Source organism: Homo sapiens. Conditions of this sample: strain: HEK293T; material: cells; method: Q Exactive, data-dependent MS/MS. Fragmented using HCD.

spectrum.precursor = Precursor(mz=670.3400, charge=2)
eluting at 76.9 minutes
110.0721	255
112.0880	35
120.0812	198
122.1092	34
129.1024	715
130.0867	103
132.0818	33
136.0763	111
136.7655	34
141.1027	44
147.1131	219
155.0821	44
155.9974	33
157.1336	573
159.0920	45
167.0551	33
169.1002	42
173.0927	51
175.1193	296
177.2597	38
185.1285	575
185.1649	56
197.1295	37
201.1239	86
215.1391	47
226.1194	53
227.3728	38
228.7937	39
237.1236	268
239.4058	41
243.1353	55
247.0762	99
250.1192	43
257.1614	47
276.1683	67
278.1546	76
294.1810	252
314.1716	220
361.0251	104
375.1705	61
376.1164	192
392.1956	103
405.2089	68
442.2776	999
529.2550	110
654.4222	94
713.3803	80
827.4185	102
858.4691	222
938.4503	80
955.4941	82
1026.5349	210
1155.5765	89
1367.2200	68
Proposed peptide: ALEAQNALHNMK (90%)
Monoisotopic mass: 1338.6714 Da
Protein match: CUGBP Elav-like family member 1 (CELF1, Q92879)
Location: 72-83
Observed mass: 1338.665 Da
Order not shown by the fragments: A1-L2, A7-L8
Labelled peaks:
110.0721	255 (immonium H)
112.0880	35 (none)
120.0812	198 (none)
122.1092	34 (none)
129.1024	715 (y1-H2O)
130.0867	103 (y1-NH3)
132.0818	33 (none)
136.0763	111 (none)
136.7655	34 (none)
141.1027	44 (none)
147.1131	219 (y1)
155.0821	44 (none)
155.9974	33 (none)
157.1336	573 (a2)
159.0920	45 (none)
167.0551	33 (none)
169.1002	42 (none)
173.0927	51 (none)
175.1193	296 (none)
177.2597	38 (none)
185.1285	575 (b2)
185.1649	56 (none)
197.1295	37 (none)
201.1239	86 (none)
215.1391	47 (none)
226.1194	53 (none)
227.3728	38 (none)
228.7937	39 (none)
237.1236	268 (none)
239.4058	41 (none)
243.1353	55 (none)
247.0762	99 (none)
250.1192	43 (none)
257.1614	47 (none)
276.1683	67 (none)
278.1546	76 (y2)
294.1810	252 (none)
314.1716	220 (b3)
361.0251	104 (none)
375.1705	61 (y3-NH3)
376.1164	192 (none)
392.1956	103 (y3)
405.2089	68 (none)
442.2776	999 (none)
529.2550	110 (y4)
654.4222	94 (none)
713.3803	80 (y6)
827.4185	102 (y7)
858.4691	222 (none)
938.4503	80 (y8-NH3)
955.4941	82 (y8)
1026.5349	210 (y9)
1155.5765	89 (y10)
1367.2200	68 (none)